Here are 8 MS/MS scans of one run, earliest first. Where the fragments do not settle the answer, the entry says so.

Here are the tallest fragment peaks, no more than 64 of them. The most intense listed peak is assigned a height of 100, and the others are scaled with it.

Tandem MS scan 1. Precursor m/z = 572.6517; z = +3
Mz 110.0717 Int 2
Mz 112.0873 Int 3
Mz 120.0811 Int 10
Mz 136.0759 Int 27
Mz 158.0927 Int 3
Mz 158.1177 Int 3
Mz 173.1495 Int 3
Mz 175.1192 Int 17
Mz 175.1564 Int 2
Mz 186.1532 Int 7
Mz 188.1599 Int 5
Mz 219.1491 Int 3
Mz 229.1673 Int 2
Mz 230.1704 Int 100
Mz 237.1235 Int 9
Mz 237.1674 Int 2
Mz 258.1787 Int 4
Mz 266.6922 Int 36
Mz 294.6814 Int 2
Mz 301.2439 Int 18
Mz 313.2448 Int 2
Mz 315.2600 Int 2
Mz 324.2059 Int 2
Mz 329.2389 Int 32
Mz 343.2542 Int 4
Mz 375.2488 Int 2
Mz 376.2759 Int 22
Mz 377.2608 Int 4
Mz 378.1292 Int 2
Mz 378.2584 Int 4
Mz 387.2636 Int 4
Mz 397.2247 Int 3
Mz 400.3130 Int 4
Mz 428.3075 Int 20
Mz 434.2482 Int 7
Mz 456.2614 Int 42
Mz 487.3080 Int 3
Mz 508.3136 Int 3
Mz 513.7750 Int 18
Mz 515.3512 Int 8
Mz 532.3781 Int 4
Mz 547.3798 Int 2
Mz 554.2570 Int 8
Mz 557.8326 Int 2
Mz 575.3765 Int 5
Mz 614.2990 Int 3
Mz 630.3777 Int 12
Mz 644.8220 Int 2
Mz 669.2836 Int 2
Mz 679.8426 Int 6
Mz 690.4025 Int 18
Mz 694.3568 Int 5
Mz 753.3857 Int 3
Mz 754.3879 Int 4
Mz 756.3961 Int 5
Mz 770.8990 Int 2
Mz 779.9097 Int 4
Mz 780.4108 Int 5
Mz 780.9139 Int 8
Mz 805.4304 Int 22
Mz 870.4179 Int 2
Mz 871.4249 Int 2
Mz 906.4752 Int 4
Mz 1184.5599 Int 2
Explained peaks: 376.2759 (y1) | 532.3781 (y2) | 266.6922 (y2 2+) | 644.8220 (y8 2+) | 329.2389 (b1) | 428.3075 (b2) | 515.3512 (y2-NH3) | 258.1787 (y2-NH3 2+) | 301.2439 (a1) | 400.3130 (a2) | 112.0873 (Imm-R-NH3) | 136.0759 (Imm-Y) | 230.1704 (whole tag)
Peptide candidates:
1. [+229.1629]-VVLDTPEYRK[+229.1629] + a calcium ion in place of two protons (+37.947 Da) (site open) - fairly high

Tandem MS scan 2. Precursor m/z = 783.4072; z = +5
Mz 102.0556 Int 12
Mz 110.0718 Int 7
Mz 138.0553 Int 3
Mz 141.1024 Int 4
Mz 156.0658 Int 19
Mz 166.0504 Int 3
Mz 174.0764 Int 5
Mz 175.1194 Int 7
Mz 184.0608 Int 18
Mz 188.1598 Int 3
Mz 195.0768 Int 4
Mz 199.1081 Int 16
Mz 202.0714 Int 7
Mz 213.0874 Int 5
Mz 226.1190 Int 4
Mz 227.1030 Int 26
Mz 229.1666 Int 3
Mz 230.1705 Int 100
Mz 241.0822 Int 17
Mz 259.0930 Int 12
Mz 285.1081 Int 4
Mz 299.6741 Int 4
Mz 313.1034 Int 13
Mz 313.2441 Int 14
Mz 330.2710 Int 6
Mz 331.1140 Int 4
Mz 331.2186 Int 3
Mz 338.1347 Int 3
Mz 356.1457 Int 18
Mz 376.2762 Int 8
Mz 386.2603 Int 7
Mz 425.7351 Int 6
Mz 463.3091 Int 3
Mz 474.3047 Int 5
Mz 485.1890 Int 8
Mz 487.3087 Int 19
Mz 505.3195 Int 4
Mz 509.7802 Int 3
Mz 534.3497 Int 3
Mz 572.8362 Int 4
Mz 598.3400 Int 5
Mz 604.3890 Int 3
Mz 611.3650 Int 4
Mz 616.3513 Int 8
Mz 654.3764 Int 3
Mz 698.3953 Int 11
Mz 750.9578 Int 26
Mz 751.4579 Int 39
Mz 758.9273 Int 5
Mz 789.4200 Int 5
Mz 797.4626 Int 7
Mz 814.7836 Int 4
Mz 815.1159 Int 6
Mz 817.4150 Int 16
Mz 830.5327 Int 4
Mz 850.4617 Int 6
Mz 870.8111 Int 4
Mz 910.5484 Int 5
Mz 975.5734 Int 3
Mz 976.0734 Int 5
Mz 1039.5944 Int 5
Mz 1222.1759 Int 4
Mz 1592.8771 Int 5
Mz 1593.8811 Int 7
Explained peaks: 175.1194 (y1) | 474.3047 (y4) | 611.3650 (y5) | 698.3953 (y6) | 797.4626 (y7) | 910.5484 (y8) | 1039.5944 (y9) | 1592.8771 (y14) | 975.5734 (y15 2+) | 814.7836 (y19 3+) | 870.8111 (y21 3+) | 331.2186 (b1) | 817.4150 (b4) | 789.4200 (a4) | 102.0556 (Imm-E) | 110.0718 (Imm-H) | 230.1705 (whole tag) | 815.1159 (y19 3+ isotope) | 976.0734 (y15 2+ isotope) | 1593.8811 (y14 isotope)
Peptide candidates:
1. [+229.1629]-TEEK[+100.0160]PEEEPAPEEHK[+229.1629]PQSLQELVSHTVVR selected as M+2 - very low
2. [+229.1629]-TEEK[+100.0160]PEEEPAPEEHK[+229.1629]PQSLQ[+0.9840]ELVSHTVVR selected as M+1 - very low
3. [+229.1629]-TEEK[+100.0160]PEEEPAPEEHK[+229.1629]PQ[+0.9840]SLQELVSHTVVR selected as M+1 - very low
Either deamidation, or the instrument picked a heavier isotope.

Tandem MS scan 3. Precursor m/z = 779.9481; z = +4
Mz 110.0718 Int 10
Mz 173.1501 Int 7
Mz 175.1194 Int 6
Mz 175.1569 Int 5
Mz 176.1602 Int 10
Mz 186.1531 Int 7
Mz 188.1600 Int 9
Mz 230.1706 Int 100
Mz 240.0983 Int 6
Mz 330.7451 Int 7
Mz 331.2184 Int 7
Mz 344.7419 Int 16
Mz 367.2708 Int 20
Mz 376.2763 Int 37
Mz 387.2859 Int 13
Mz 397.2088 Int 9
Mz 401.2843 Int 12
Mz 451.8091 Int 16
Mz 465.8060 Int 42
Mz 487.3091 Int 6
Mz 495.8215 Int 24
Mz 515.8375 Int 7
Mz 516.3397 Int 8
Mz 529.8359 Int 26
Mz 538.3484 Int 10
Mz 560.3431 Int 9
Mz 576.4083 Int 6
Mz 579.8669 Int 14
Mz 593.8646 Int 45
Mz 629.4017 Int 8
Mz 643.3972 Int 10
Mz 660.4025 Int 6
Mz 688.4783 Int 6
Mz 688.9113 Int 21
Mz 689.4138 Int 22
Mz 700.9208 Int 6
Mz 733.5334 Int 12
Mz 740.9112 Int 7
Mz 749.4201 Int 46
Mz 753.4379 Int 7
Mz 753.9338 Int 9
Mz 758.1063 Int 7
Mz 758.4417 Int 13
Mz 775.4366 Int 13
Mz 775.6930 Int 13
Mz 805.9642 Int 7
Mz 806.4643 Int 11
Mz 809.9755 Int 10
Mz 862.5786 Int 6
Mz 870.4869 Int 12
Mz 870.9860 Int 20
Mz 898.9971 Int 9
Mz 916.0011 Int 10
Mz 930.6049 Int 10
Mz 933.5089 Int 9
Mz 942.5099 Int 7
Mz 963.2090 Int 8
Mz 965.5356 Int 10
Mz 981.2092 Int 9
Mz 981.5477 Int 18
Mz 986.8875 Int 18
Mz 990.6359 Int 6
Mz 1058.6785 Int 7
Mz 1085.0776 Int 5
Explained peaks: nothing assigned
Peptide candidates: not identified

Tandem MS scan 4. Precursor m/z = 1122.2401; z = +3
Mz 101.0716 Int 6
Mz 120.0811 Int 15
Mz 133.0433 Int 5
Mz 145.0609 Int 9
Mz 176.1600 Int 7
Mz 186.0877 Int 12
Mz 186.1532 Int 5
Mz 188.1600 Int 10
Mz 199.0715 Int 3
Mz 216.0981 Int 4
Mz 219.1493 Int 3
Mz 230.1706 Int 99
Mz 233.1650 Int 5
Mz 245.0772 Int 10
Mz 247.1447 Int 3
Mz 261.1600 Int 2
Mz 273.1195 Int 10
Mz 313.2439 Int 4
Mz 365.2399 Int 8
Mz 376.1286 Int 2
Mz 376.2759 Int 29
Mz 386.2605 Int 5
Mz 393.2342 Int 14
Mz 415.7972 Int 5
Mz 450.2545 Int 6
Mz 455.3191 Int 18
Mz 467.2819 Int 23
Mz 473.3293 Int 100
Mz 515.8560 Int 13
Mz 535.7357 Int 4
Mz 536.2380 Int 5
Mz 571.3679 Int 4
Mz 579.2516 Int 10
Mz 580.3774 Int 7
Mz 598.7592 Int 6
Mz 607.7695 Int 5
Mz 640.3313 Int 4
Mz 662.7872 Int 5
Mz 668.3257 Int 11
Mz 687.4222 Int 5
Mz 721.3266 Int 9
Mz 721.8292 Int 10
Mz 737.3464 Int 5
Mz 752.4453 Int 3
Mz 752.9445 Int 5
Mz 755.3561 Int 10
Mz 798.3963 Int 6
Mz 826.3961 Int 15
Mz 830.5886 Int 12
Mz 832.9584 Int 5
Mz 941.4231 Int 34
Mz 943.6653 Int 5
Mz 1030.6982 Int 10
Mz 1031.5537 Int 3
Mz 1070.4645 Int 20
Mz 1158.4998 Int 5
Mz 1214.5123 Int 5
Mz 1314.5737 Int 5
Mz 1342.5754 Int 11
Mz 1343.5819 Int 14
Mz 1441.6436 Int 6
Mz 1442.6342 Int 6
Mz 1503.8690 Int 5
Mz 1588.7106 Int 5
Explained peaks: 376.2759 (y1) | 473.3293 (y2) | 830.5886 (y3) | 415.7972 (y3 2+) | 943.6653 (y4) | 1030.6982 (y5) | 515.8560 (y5 2+) | 580.3774 (y6 2+) | 1503.8690 (y9) | 752.4453 (y9 2+) | 393.2342 (b1) | 450.2545 (b2) | 668.3257 (b3) | 755.3561 (b4) | 826.3961 (b5) | 941.4231 (b6) | 1070.4645 (b7) | 1214.5123 (b9) | 1342.5754 (b10) | 1441.6436 (b11) | 1588.7106 (b12) | 455.3191 (y2-H2O) | 571.3679 (y6-H2O 2+) | 737.3464 (b4-H2O) | 365.2399 (a1) | 640.3313 (a3) | 798.3963 (a5) | 1314.5737 (a10) | 145.0609 (SG internal) | 186.0877 (GQ internal) | 216.0981 (SQ internal) | 219.1493 (VF-CO internal) | 233.1650 (FI-CO internal) | 245.0772 (DE internal) | 247.1447 (VF internal) | 261.1600 (FI internal) | 273.1195 (SGQ internal) | 376.1286 (C[+57.0215]SQ internal) | 687.4222 (ESIK[+229.1629] internal) | 101.0716 (Imm-Q) | 120.0811 (Imm-F) | 133.0433 (Imm-C(cam)) | 230.1706 (whole tag) | 752.9445 (y9 2+ isotope) | 1343.5819 (b10 isotope)
Peptide candidates:
1. [+229.1629]-YGW[+31.9898]SADESGQVFIC[+57.0215]SQEESIK[+229.1629]PK[+229.1629] - fairly high

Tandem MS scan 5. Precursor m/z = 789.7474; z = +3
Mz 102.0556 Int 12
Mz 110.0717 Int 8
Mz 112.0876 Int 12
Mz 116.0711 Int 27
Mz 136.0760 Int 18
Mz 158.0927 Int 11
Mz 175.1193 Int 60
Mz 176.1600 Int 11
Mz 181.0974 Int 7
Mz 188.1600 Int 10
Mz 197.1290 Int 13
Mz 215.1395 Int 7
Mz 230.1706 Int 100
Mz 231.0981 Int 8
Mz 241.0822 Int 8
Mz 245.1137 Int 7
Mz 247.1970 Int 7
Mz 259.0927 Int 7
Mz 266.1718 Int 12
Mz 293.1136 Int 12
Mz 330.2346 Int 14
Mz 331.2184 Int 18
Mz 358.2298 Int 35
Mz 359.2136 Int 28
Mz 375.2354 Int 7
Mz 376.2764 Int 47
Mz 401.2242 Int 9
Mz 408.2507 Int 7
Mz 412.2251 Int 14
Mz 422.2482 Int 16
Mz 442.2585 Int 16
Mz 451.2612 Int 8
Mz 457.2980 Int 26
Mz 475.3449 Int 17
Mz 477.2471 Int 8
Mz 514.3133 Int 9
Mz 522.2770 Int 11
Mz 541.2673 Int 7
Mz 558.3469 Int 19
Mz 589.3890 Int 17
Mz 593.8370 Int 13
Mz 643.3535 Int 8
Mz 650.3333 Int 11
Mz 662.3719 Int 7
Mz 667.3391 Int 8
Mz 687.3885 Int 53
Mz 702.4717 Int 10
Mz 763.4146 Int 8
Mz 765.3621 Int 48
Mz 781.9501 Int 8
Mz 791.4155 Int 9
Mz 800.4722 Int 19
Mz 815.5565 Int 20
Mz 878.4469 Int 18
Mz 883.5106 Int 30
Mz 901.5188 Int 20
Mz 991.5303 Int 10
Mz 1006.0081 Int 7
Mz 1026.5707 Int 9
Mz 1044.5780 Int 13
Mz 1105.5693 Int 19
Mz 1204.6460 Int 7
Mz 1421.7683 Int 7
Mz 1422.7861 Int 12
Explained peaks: 175.1193 (y1) | 331.2184 (y2) | 266.1718 (y4 2+) | 412.2251 (y6 2+) | 541.2673 (y8 2+) | 358.2298 (b1) | 457.2980 (b2) | 558.3469 (b3) | 687.3885 (b4) | 800.4722 (b5) | 901.5188 (b6) | 1044.5780 (b7) | 158.0927 (y1-NH3) | 401.2242 (y3-NH3) | 514.3133 (y4-NH3) | 643.3535 (y5-NH3) | 883.5106 (b6-H2O) | 1026.5707 (b7-H2O) | 330.2346 (a1) | 102.0556 (Imm-E) | 112.0876 (Imm-R-NH3) | 136.0760 (Imm-Y) | 230.1706 (whole tag)
Peptide candidates:
1. [+229.1629]-QVTEITE[+14.0157]IEEEYEISRR - fairly high

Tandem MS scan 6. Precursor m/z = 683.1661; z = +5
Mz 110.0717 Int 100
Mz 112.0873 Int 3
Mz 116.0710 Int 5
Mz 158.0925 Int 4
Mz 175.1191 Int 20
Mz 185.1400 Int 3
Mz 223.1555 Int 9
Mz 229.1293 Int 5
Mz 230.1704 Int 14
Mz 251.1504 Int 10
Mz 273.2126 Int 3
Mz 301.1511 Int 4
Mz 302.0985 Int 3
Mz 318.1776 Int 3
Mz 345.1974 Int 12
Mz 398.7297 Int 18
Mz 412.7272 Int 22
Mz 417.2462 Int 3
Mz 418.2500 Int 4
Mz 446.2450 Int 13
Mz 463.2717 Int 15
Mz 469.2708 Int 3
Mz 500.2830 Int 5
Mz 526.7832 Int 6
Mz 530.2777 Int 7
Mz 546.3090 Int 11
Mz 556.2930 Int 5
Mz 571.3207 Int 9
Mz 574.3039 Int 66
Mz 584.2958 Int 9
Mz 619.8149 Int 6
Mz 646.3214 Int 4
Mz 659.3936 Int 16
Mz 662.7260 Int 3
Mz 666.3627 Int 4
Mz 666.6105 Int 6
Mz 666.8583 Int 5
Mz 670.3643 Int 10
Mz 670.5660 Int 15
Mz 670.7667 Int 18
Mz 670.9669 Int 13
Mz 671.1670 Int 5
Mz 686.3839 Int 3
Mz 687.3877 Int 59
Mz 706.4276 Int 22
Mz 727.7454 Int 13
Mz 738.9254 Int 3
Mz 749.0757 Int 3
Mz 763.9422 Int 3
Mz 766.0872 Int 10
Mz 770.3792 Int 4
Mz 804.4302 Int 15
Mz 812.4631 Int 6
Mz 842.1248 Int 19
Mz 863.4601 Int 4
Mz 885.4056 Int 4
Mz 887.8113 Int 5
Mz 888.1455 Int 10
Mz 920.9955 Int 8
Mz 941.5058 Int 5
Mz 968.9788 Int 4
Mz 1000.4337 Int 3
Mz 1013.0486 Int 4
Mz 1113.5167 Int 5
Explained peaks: 175.1191 (y1) | 318.1776 (y2) | 417.2462 (y3) | 749.0757 (y17 3+) | 863.4601 (y20 3+) | 345.1974 (b1) | 446.2450 (b2) | 574.3039 (b3) | 687.3877 (b4) | 412.7272 (b5 2+) | 469.2708 (b6 2+) | 526.7832 (b7 2+) | 584.2958 (b8 2+) | 619.8149 (b9 2+) | 968.9788 (b15 2+) | 646.3214 (b15 3+) | 158.0925 (y1-NH3) | 301.1511 (y2-NH3) | 500.2830 (y4-CH4SO) | 571.3207 (y5-CH4SO) | 812.4631 (y7-CH4SO) | 941.5058 (y8-CH4SO) | 556.2930 (b3-H2O) | 670.3643 (b4-NH3) | 418.2500 (a2) | 546.3090 (a3) | 659.3936 (a4) | 223.1555 (LH-CO internal) | 251.1504 (LH internal) | 302.0985 (DDA internal) | 110.0717 (Imm-H) | 112.0873 (Imm-R-NH3) | 230.1704 (whole tag)
Peptide candidates:
1. [+229.1629]-DTQLHLDDALRGQD[+14.0157]DLK[+229.1629]EQLAM[+15.9949]VE[+14.0157]R - very low
2. [+229.1629]-DTQLHLDDALRGQDD[+14.0157]LK[+229.1629]EQLAM[+15.9949]VE[+14.0157]R - very low
3. [+229.1629]-DTQLHLDDALRGQDDLK[+229.1629]E[+14.0157]QLAM[+15.9949]VE[+14.0157]R - very low
4. [+229.1629]-DTQLHLDDALR[+14.0157]GQDDLK[+229.1629]EQLAM[+15.9949]VE[+14.0157]R - very low
The site of the modification is ambiguous.

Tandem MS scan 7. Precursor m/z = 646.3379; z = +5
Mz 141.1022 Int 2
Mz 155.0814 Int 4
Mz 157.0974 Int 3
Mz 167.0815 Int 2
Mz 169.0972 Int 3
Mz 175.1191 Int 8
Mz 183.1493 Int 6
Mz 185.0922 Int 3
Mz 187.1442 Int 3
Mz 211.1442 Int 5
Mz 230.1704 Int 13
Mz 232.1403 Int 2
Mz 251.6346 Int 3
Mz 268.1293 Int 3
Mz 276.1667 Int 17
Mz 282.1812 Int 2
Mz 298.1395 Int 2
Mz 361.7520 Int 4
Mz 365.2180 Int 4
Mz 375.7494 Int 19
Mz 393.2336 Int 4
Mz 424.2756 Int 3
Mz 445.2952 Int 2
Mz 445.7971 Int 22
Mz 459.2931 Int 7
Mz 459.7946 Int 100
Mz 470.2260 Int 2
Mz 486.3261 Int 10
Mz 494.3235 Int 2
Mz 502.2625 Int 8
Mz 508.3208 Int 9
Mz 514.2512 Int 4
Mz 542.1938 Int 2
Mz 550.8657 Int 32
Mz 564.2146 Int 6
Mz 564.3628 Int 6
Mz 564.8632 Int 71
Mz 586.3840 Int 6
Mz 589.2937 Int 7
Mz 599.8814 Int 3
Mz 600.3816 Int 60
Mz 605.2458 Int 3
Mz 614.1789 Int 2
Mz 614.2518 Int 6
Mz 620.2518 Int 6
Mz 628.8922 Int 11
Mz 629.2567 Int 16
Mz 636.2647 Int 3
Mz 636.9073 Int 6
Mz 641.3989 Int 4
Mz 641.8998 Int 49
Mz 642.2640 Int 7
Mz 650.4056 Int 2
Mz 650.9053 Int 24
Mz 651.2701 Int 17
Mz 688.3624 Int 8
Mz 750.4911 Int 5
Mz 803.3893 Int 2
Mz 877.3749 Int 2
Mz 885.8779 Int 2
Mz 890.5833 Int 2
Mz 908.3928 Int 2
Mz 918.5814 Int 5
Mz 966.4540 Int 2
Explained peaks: 175.1191 (y1) | 276.1667 (y2) | 502.2625 (y4) | 251.6346 (y4 2+) | 589.2937 (y5) | 688.3624 (y6) | 803.3893 (y7) | 966.4540 (y8) | 651.2701 (y11 2+) | 393.2336 (b1) | 750.4911 (b2) | 375.7494 (b2 2+) | 424.2756 (b3 2+) | 918.5814 (b4) | 459.7946 (b4 2+) | 508.3208 (b5 2+) | 564.8632 (b6 2+) | 600.3816 (b7 2+) | 650.9053 (b8 2+) | 642.2640 (y11-H2O 2+) | 641.8998 (b8-H2O 2+) | 890.5833 (a4) | 141.1022 (PA-CO internal) | 157.0974 (PS-CO internal) | 167.0815 (PS-H2O internal) | 169.0972 (PA internal) | 183.1493 (PL-CO internal) | 185.0922 (PS internal) | 211.1442 (PL internal) | 282.1812 (APL internal) | 514.2512 (PSTLD internal) | 614.1789 (PAE[+37.9469]YD internal) | 230.1704 (whole tag)
Peptide candidates:
1. [+229.1629]-YK[+229.1629]PAPLATLPSTLDPAEYDVSPETR + a calcium ion in place of two protons (+37.947 Da) (site open) - fairly high

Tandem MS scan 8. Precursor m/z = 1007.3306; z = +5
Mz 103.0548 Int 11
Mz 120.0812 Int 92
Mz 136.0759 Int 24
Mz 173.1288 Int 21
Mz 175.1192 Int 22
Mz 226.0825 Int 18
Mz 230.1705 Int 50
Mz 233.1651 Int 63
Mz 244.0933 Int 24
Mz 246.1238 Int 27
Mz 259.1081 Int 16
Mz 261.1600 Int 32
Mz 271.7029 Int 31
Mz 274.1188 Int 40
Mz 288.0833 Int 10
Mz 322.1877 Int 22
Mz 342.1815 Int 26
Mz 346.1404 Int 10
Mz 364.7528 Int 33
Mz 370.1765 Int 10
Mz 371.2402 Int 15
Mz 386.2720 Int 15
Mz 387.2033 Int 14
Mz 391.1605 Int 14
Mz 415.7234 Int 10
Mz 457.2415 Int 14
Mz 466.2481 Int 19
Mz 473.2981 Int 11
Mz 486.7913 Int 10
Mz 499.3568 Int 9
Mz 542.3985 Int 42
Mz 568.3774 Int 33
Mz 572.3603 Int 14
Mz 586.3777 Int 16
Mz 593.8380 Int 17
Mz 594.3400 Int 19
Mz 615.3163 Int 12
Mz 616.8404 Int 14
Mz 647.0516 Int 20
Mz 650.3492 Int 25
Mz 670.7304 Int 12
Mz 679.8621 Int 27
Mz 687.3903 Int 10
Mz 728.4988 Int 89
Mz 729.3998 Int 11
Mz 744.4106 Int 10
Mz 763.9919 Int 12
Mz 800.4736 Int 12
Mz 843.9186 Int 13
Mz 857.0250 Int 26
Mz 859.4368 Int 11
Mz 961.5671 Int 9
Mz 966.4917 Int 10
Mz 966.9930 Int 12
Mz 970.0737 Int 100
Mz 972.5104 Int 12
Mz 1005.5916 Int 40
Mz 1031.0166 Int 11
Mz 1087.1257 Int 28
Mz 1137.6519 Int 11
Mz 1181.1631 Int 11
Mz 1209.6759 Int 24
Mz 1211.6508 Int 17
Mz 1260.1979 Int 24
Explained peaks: 175.1192 (y1) | 371.2402 (y3) | 728.4988 (y4) | 364.7528 (y4 2+) | 763.9919 (y9 2+) | 857.0250 (y11 2+) | 970.0737 (y13 2+) | 647.0516 (y13 3+) | 1005.5916 (y14 2+) | 670.7304 (y14 3+) | 1087.1257 (y15 2+) | 1137.6519 (y16 2+) | 1181.1631 (y17 2+) | 1209.6759 (y18 2+) | 1260.1979 (y19 2+) | 961.5671 (y13-NH3 2+) | 226.0825 (NE-H2O internal) | 233.1651 (FI-CO internal) | 244.0933 (NE internal) | 261.1600 (FI internal) | 288.0833 (DGD internal) | 391.1605 (NEF internal) | 120.0812 (Imm-F) | 136.0759 (Imm-Y) | 230.1705 (whole tag)
Peptide candidates:
1. [+229.1629]-MFIIDK[+100.0160]VDGDVC[+57.0215]SLNEFSITGSTYAPEGEVLK[+229.1629]NDK[+229.1629]PVR selected as M+1 - low

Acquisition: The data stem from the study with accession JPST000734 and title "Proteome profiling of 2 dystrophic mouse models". Sampled organism(s): Mus musculus. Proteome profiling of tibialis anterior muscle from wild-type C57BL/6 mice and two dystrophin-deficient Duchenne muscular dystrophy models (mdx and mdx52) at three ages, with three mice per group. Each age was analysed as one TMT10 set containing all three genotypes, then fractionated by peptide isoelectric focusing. Sample conditions: strain: C57BL/6 background; material: tibialis anterior muscle; health: mixed: healthy and Duchenne muscular dystrophy models; time: 80 weeks of age; multiplexed genotypes: wild type, mdx, mdx52 (3 mice each); fraction: IEF fraction 44. Cleaved with trypsin. Fragmentation was carried out by HCD, with Q Exactive as the instrument.